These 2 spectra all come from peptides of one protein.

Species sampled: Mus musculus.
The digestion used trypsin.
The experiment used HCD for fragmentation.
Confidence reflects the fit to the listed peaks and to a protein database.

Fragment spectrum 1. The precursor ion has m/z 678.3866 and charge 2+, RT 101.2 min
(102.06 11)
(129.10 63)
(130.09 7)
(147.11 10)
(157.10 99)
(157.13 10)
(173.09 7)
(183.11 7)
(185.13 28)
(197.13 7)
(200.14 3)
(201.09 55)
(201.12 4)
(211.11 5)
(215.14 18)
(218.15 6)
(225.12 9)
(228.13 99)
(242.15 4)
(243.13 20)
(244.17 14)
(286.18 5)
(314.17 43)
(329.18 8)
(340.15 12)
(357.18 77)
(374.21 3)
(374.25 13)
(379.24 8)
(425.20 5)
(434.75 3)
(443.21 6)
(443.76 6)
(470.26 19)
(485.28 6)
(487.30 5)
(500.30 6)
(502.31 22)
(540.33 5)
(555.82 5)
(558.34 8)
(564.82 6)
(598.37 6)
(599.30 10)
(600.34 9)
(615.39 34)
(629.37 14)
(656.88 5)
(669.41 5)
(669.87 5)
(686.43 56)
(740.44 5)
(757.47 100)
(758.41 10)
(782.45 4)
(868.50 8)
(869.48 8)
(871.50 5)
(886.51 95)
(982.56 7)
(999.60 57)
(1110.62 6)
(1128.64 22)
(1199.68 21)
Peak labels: y1 = 147.11, y2 = 218.15, y3 = 374.25, y4 = 502.31, y5 = 615.39, y6 = 686.43, y7 = 757.47, y7++ = 379.24, y8 = 886.51, y8++ = 443.76, y9 = 999.60, y9++ = 500.30, y10 = 1128.64, y10++ = 564.82, y11 = 1199.68, y11++ = 600.34, b1 = 157.10, b2 = 228.13, b3 = 357.18, b4 = 470.26, b5 = 599.30, y1-NH3 = 130.09, y2-NH3 = 201.12, y4-NH3 = 485.28, y5-NH3 = 598.37, y6-NH3 = 669.41, y7-NH3 = 740.44, y8-H2O = 868.50, y8-NH3 = 869.48, y8-H2O++ = 434.75, y10-H2O = 1110.62, y10-H2O++ = 555.82, a1 = 129.10, a2 = 200.14, a3 = 329.18, precursor-NH3++ = 669.87, internal-AL-CO = 157.13, internal-AE-CO = 173.09, internal-AL = 185.13, internal-AE = 201.09, internal-EL-CO = 215.14, internal-EL-H2O = 225.12, internal-LQ = 242.15, internal-EL = 243.13, internal-AEL = 314.17, internal-AELE = 443.21, Imm-E = 102.06
Best hit: [+43.0058]-LAELEAALQRAK (prob. 90%)

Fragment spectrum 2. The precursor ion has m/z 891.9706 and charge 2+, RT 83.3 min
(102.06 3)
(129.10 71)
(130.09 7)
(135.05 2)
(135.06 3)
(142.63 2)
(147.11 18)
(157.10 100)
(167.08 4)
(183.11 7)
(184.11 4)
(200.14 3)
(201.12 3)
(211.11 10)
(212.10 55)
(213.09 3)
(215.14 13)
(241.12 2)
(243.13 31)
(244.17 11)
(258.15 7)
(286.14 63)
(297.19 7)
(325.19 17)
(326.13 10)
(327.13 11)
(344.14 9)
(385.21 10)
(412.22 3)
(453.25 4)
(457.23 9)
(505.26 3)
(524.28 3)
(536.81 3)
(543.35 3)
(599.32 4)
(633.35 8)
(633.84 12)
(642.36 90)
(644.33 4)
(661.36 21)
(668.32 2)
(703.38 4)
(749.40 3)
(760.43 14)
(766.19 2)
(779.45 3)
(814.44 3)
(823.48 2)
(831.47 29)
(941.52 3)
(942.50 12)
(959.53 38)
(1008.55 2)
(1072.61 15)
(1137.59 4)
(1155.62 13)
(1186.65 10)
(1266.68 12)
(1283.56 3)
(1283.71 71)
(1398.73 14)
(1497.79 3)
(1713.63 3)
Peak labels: y1 = 147.11, y4 = 505.26, y5 = 661.36, y6 = 760.43, y7 = 831.47, y8 = 959.53, y9 = 1072.61, y9++ = 536.81, y10 = 1186.65, y11 = 1283.71, y11++ = 642.36, y12 = 1398.73, y13++ = 749.40, b1 = 157.10, b2 = 286.14, b3 = 385.21, y1-NH3 = 130.09, y5-NH3 = 644.33, y7-NH3 = 814.44, y8-H2O = 941.52, y8-NH3 = 942.50, y11-NH3 = 1266.68, y11-H2O++ = 633.35, y11-NH3++ = 633.84, a1 = 129.10, a2 = 258.15, internal-PN-CO = 184.11, internal-PN = 212.10, internal-DP = 213.09, internal-PNI = 325.19, internal-EVD-H2O = 326.13, internal-DPN = 327.13, internal-EVD = 344.14, internal-PNIQ = 453.25, internal-PNIQA = 524.28, Imm-E = 102.06
Best hit: [+43.0058]-LEVDPNIQAVRTQEK (prob. 90%)

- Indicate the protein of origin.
  Keratin, type II cytoskeletal 8 (Krt8, P11679).

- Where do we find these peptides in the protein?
  LEVDPNIQAVRTQEK (84-98), LAELEAALQRAK (359-370).

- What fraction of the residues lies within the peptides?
  Covered residues: 27/490 (6%).